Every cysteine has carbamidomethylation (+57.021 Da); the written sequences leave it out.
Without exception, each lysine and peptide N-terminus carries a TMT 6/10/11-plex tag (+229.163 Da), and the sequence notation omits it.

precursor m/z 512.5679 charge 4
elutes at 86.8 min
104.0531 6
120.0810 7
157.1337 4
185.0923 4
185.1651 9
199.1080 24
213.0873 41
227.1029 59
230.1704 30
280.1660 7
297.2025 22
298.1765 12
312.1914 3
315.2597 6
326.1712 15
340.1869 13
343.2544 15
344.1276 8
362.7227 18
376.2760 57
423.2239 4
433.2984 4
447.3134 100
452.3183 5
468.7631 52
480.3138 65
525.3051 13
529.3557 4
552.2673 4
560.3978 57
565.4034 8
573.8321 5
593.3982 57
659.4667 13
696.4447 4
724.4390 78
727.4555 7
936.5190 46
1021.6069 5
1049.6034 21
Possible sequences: {"IHIMPDIPEIVLAK": "firm, 99%"}
Modifications: only the fixed ones
Elemental formula: C90[13C]8H165N19[15N]2O23S
Error: +5.3 ppm
Matched intensity: 94%
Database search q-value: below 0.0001
Protein match: Nebulin (Neb, A0A571BF58)
Position in protein: 1999-2012
Protein's organism: Mus musculus
Precursor neutral mass: 2046.242 Da
Order not fixed by the main ion series: P5-D6, E9-I10
Peak identities: 104.0531 = immonium M; 185.0923 = internal PD-CO; 199.1080 = internal PE-CO; 213.0873 = internal PD; 227.1029 = internal PE; 230.1704 = whole tag; 297.2025 = b3^2; 315.2597 = a1; 326.1712 = internal PDI; 340.1869 = internal IPE; 343.2544 = b1; 344.1276 = internal MPD; 362.7227 = b4^2; 376.2760 = y1; 423.2239 = internal PDIP; 447.3134 = y2; 452.3183 = a2; 468.7631 = b6^2; 480.3138 = b2; 525.3051 = b7^2; 552.2673 = internal PDIPE; 560.3978 = y3; 565.4034 = a3; 573.8321 = b8^2; 593.3982 = b3; 659.4667 = y4; 696.4447 = a4; 724.4390 = b4; 936.5190 = b6; 1021.6069 = a7; 1049.6034 = b7

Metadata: Sampled organism(s): Mus musculus. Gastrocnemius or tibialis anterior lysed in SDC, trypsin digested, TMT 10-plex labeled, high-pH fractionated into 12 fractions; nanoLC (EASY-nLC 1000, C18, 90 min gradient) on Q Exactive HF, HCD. Sample details: material: skeletal muscle. Protein digestion was performed with trypsin. The measurements were made on Q Exactive HF.